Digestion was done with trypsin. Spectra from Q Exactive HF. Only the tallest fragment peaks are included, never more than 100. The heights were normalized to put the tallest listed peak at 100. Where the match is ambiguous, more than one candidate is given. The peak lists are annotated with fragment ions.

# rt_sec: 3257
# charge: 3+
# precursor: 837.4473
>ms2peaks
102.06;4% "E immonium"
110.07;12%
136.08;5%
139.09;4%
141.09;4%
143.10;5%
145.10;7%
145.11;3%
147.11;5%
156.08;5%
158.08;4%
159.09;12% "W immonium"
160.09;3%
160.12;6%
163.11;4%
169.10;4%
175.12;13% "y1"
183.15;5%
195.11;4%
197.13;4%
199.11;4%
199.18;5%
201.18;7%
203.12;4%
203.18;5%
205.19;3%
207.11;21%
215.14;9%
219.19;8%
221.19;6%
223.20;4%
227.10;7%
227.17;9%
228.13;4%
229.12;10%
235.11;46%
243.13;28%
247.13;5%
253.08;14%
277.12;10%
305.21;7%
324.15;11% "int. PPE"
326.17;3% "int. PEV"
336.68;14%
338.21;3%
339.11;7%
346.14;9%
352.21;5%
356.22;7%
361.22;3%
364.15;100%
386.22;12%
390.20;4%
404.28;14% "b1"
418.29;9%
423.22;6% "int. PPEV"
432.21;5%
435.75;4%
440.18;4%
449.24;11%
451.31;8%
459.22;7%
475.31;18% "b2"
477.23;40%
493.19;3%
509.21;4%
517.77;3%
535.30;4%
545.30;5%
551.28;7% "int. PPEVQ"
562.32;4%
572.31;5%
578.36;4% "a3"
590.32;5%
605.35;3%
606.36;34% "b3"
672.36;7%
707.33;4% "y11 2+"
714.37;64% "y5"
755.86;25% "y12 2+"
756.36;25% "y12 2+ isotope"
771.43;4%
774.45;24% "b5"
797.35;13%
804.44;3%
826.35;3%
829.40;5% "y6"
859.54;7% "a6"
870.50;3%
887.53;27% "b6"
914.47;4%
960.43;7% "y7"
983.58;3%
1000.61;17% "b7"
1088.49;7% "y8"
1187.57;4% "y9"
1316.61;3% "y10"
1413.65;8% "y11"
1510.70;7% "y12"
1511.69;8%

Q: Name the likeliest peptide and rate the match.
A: (itraq8)-VAMPALLPPEVQMDPQWQR, 99%